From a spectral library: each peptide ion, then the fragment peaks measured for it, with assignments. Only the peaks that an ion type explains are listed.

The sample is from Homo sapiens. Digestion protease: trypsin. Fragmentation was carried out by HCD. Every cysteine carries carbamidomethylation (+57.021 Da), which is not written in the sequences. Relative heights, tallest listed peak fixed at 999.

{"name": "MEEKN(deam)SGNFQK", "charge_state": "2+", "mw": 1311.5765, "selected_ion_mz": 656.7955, "peakList": [[101.071,106,"immonium Q"],[104.053,474,"immonium M"],[120.081,327,"immonium F"],[129.102,999,"y1-H2O"],[130.086,290,"y1-NH3"],[147.112,569,"y1"],[233.095,644,"a2"],[257.161,157,"y2-H2O"],[258.144,339,"y2-NH3"],[261.090,700,"b2"],[275.171,153,"y2"],[390.133,203,"b3"],[422.238,160,"y3"],[462.231,137,"y8++"],[517.748,238,"y9-H2O++"],[526.752,250,"y9++"],[582.270,129,"y10-H2O++"],[591.276,112,"y10++"],[593.307,140,"y5"],[633.253,145,"b5"],[647.784,178,"parent-H2O++"],[680.336,423,"y6"],[795.363,637,"y7"],[891.348,112,"b8"],[923.454,248,"y8"],[1035.471,74,"y9-NH3"],[1038.411,115,"b9"],[1052.502,292,"y9"],[1181.533,82,"y10"]]}
Confidence: high, 99%

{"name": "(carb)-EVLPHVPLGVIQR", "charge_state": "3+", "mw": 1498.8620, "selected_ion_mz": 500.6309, "peakList": [[145.061,131,"a1"],[158.092,211,"y1-NH3"],[173.056,321,"b1"],[175.119,66,"y1"],[185.165,137,"int(VL-CO)"],[209.140,63,"int(HV-CO)"],[213.160,81,"int(VL)"],[235.119,487,"int(PH)"],[237.135,81,"int(HV)"],[272.124,123,"b2"],[334.187,159,"int(PHV)"],[416.261,149,"y3"],[447.273,101,"int(VLPH)"],[558.339,169,"y10++"],[572.351,260,"y5"],[685.432,65,"y6"],[782.488,999,"y7"],[881.556,180,"y8"]]}
Confidence: fairly high, 90%

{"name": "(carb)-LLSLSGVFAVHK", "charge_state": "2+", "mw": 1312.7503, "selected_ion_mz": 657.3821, "peakList": [[120.081,102,"immonium F"],[129.102,334,"a1"],[157.097,572,"b1"],[173.129,74,"int(LS-CO)"],[201.124,93,"int(LS)"],[266.162,116,"y2-H2O"],[270.181,469,"b2"],[284.172,371,"y2"],[339.203,539,"b3-H2O"],[357.212,230,"b3"],[383.240,122,"y3"],[452.287,207,"b4-H2O"],[454.277,108,"y4"],[601.344,214,"y5"],[700.413,68,"y6"],[757.435,467,"y7"],[826.453,85,"y8-H2O"],[844.466,999,"y8"],[957.550,291,"y9"],[1044.580,677,"y10"]]}
Confidence: high, 99%

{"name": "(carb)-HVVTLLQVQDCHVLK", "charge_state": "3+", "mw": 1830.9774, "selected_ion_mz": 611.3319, "peakList": [[147.113,260,"y1"],[153.077,340,"a1"],[181.072,481,"b1"],[201.123,374,"int(VT)"],[215.139,222,"int(TL)"],[237.135,227,"int(HV)"],[280.140,570,"b2"],[343.161,394,"int(VQD)"],[379.208,247,"b3"],[462.246,779,"b4-H2O"],[480.257,559,"b4"],[575.330,999,"b5-H2O"],[593.341,488,"b5"],[656.356,362,"y5"],[771.379,650,"y6"],[881.428,532,"y7-H2O"],[882.419,611,"y7-NH3"],[899.440,875,"y7"],[998.510,872,"y8"],[1109.544,362,"y9-NH3"],[1126.563,331,"y9"]]}
Confidence: high, 99%

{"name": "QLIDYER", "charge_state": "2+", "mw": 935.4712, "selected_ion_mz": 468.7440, "peakList": [[136.076,78,"immonium Y"],[175.119,297,"y1"],[201.124,83,"int(ID-CO)"],[214.155,263,"a2"],[224.140,327,"b2-H2O"],[225.123,62,"b2-NH3"],[229.119,100,"int(ID)"],[242.150,80,"b2"],[304.162,102,"y2"],[452.253,116,"b4-H2O"],[459.738,619,"parent-H2O++"],[565.229,43,"y4-NH3"],[582.253,999,"y4"],[695.337,813,"y5"],[808.417,85,"y6"]]}
Confidence: high, 99%